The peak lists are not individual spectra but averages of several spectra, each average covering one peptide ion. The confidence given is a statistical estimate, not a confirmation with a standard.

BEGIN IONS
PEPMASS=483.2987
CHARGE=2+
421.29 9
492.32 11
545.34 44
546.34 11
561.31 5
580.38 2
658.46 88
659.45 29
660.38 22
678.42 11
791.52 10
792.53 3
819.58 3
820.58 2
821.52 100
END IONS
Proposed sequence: [iTRAQ4plex]-YLASVIR [near certain, 99%]
Modified residues: an iTRAQ 4-plex tag on the N-terminus; Formula: C42[13C]3H76N11[15N]O11; Calculated mass: 964.5828 Da; Bond coverage: 5 of 6; Organism: Arabidopsis thaliana
Peaks accounted for: 545.34 -> y5 | 658.46 -> y6 +L | 421.29 -> b2 +[iTRAQ4plex]-YL | 492.32 -> b3 +A | 678.42 -> b5 +SV | 791.52 -> b6 +I | 561.31 -> b4-H2O | 546.34 -> y5 isotope | 659.45 -> y6 isotope | 792.53 -> b6 isotope

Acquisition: The sample under study is from Arabidopsis thaliana. These are CID spectra. The fragment scans are low resolution (about ±0.5 m/z).